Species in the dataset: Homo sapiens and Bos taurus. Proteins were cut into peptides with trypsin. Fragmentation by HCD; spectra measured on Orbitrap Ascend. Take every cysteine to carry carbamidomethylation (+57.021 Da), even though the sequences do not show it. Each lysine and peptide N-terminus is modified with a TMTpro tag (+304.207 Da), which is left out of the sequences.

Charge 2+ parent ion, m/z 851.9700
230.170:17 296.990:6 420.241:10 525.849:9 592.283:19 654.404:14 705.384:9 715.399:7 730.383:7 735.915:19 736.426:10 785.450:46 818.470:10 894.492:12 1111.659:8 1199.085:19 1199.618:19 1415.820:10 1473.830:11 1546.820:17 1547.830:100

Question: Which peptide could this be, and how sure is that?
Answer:
#1 DGDILGKYVD | near certain

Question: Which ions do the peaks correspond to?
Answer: y7 at 1111.66; b1 at 420.24; b3 at 592.28; b4 at 705.38; b5 at 818.47; b7 2+ at 654.40; b8 2+ at 735.92; b9 2+ at 785.45